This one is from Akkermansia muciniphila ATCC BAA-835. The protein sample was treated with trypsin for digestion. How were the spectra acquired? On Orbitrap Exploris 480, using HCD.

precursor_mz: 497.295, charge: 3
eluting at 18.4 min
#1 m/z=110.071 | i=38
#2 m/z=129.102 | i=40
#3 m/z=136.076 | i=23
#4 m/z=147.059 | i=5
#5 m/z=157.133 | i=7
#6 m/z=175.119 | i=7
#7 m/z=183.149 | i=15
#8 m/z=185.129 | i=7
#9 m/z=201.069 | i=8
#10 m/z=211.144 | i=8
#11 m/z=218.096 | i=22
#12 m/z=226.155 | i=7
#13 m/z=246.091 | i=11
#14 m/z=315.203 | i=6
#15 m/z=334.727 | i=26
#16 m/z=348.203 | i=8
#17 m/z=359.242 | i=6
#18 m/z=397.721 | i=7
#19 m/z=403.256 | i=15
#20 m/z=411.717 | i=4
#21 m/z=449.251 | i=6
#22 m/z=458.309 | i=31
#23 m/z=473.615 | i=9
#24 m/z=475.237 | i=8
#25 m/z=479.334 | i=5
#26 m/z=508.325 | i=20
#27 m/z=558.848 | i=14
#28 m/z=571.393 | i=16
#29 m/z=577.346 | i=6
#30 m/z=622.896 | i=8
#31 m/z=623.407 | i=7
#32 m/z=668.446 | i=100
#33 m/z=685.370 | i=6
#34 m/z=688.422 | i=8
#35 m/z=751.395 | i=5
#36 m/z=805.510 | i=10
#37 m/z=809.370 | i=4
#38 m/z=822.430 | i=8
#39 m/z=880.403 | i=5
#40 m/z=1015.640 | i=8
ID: AC[Propionamide]KTPLHPIVLAR, more likely than not, 75%
Ion assignments:
| m/z | ion |
|---|---|
| 668.446 | y6 |
| 110.071 | immonium H |
| 458.309 | y4 |
| 334.727 | y6++ |
| 218.096 | a2 |
| 508.325 | y9++ |
| 571.393 | y5 |
| 403.256 | y7++ |
| 183.149 | internal-PL-CO |
| 558.848 | y10++ |
| 246.091 | b2 |
| 805.510 | y7 |
| 473.615 | y12+++ |
| 622.896 | y11++ |
| 1015.640 | y9 |
| 211.144 | internal-PL |
| 822.430 | b7 |
| 348.203 | internal-PLH |
| 475.237 | b4 |
| 157.133 | internal-LA-CO |
| 185.129 | internal-LA |
| 175.119 | y1 |
| 359.242 | y3 |
| 685.370 | b6 |
| 449.251 | internal-TPLH |
| 411.717 | b7++ |